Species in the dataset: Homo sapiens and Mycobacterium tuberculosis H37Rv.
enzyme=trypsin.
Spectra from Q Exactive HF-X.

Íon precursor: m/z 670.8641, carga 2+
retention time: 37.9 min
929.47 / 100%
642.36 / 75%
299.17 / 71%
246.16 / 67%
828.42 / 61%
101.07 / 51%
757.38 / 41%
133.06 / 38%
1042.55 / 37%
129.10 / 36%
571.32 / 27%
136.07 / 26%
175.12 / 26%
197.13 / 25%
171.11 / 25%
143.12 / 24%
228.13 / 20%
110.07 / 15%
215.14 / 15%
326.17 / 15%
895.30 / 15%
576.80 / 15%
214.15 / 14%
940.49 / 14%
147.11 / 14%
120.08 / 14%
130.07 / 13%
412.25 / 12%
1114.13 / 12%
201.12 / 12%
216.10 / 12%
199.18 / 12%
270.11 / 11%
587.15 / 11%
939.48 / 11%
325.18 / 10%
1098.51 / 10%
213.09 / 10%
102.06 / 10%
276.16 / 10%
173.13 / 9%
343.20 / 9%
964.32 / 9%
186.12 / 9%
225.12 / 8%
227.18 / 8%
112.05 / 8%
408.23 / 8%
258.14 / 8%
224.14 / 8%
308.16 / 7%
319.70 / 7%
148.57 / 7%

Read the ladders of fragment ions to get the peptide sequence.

With m/z 670.8641 and charge 2+, the precursor has a neutral mass of 1339.714 Da.

With water plus a proton (19.018) as the starting point, the y ladder from the C-terminus reads:
y1 175.12: +156.10 = R
y2 246.16: +71.04 = A
y 571.32: +325.16 = a gap of unknown composition
y 642.36: +71.04 = A
y 757.38: +115.02 = D
y 828.42: +71.04 = A
y 929.47: +101.05 = T
y 1042.55: +113.08 = L/I
Step from the final y ion to the whole peptide (MH+): 298.17 = a gap of unknown composition

The b ladder begins at 1.007 (a proton) and is read from the N-terminus:
b2 171.11: +170.10 = possibly A + V, or G + L/I (order not shown)
b3 299.17: +128.06 = Q
b4 412.25: +113.08 = L/I

These steps get as far as [170.10]QLTADA[325.16]AR, leaving the gaps open. Any L could be I.

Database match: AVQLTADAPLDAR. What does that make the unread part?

- AV: calculated 170.106, observed 170.10
- PLD: calculated 325.164, observed 325.16
Whole peptide: calculated 1339.710 Da, measured 1339.714.

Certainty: 99%
Assignments: immonium Q 101.07 | a2 143.12 | b2 171.11 | y1 175.12 | int. LT-H2O 197.13 | int. LT 215.14 | int. VQ 228.13 | y2 246.16 | b3 299.17 | int. QLT-H2O 325.18 | int. PLD 326.17 | int. QLT 343.20 | b4 412.25 | y5 571.32 | y11-H2O^2 576.80 | y6 642.36 | y7 757.38 | y8 828.42 | y9 929.47 | y10 1042.55